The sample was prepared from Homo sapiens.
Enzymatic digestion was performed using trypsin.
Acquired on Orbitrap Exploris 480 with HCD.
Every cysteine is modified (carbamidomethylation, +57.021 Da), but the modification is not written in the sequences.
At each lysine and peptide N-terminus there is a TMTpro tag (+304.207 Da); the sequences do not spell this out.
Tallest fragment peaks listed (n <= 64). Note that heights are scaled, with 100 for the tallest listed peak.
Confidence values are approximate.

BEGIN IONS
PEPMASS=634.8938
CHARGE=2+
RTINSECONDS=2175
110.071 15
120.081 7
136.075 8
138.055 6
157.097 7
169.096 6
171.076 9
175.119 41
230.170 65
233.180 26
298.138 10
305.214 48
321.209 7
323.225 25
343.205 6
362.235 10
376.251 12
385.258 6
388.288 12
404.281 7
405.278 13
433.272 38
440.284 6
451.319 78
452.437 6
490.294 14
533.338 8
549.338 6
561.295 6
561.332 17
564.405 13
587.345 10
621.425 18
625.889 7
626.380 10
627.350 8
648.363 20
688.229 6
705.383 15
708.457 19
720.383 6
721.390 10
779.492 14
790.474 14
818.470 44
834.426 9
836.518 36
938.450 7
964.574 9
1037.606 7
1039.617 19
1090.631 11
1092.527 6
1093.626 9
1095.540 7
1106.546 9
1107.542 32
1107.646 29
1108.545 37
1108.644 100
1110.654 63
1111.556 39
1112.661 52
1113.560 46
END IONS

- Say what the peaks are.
  y1 +K = 451.319, y2 +I = 564.405, y3 +G = 621.425, y4 +S = 708.457, y5 +A = 779.492, y6 +G = 836.518, b1 +Q = 433.272, b2 +G = 490.294, b3 +A = 561.332, b4 +S = 648.363, b5 +G = 705.383, b6 +I = 818.470, a1 = 405.278, a3 = 533.338, a6 = 790.474, precursor-H2O++ = 625.889, precursor-NH3++ = 626.380, intact tag = 305.214

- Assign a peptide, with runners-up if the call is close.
  1. QGASGIK: 0.99

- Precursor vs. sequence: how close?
  The error is -1.2 ppm, given a calculated m/z of 634.8945.

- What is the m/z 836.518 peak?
  mz=836.518; ion=y6; description=the last 6 residues (GASGIK), charge 1+

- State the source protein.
  Vitamin K-dependent protein S (PROS1, P07225), residues 458 to 464.